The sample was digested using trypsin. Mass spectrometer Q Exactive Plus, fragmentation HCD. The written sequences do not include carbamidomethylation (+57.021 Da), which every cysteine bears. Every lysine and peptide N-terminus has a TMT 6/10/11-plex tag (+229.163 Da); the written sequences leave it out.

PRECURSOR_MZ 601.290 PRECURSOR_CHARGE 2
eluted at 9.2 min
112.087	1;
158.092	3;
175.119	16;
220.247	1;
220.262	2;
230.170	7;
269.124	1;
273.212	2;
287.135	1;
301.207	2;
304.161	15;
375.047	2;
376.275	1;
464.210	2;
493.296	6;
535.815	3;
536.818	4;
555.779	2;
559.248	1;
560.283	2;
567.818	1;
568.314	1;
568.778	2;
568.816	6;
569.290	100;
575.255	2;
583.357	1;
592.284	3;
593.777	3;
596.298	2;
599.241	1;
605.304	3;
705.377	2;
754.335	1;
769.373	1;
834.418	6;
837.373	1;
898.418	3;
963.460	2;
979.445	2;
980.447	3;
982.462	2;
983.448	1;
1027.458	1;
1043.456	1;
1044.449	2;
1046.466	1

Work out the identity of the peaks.
parent-CH4SO^2 569.290; y1 175.119; y2 304.161; whole tag 230.170; b6-CH4SO 834.418; b6 898.418; y1-NH3 158.092; parent-H2O^2 592.284; b1 301.207; b7-CH4SO 963.460; a1 273.212; b5-CH4SO 705.377; Imm-R-NH3 112.087; y2-NH3 287.135; y7-CH4SO 837.373; b5 769.373; y6 754.335; b7 1027.458

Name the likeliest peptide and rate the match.
AM[Oxidation]YSAEER 0.99

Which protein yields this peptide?
HAMP domain-containing protein (E8L03_09070, A0ABX6NH38), residues 35 to 42 (shared; other genes: 1).

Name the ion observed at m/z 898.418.
The peak at m/z 898.418 belongs to b6, i.e. the first 6 residues (AMYSAE), charge 1+.

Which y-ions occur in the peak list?
y1, y2 and y6.